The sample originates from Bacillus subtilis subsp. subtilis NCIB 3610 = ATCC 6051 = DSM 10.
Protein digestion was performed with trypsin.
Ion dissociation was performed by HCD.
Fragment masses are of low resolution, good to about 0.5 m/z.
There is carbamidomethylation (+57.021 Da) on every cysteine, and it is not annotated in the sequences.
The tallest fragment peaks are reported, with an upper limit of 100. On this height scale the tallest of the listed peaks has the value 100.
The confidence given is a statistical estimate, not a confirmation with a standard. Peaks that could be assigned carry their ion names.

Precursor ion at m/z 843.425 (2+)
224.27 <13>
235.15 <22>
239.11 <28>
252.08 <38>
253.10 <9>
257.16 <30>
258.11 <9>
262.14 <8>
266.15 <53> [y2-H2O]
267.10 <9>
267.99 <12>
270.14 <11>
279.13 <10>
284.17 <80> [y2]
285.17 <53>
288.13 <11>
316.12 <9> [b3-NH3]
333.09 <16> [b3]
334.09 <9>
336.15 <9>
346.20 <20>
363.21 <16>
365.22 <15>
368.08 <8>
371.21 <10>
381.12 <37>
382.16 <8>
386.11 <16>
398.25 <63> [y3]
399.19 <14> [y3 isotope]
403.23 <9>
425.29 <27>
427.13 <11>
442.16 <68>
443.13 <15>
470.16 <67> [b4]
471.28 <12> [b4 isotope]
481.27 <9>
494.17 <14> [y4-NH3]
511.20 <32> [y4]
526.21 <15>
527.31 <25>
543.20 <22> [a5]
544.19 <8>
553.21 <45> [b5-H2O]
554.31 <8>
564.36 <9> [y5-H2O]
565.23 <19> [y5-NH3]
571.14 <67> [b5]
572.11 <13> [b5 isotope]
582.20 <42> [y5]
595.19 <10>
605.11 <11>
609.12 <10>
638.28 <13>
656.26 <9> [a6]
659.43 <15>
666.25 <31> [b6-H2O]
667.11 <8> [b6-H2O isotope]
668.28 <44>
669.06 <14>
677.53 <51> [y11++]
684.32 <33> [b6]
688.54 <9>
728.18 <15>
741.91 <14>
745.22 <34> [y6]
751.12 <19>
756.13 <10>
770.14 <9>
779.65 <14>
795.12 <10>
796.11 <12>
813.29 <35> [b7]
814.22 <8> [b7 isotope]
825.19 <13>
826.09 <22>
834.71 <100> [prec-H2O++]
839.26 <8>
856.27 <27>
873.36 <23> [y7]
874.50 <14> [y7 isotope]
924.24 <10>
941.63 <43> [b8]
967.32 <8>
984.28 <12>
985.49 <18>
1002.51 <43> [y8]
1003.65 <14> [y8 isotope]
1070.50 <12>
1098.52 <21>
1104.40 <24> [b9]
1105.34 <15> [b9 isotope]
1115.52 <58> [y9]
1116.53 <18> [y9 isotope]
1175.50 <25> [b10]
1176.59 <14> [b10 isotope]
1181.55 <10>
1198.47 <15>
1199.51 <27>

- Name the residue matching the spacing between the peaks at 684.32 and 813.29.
  The residue matching the gap of 128.97 is glutamate (E), residue mass 129.04.

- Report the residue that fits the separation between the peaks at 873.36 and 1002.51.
  That is a gap of 129.15, so it matches glutamate (E) (residue mass 129.04).

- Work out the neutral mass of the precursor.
  Neutral mass = 2 × (m/z − 1.00728) = 1684.835 Da.

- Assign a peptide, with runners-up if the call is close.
  ANFHTLEQYALNHK (high)

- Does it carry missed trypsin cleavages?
  Count: 0.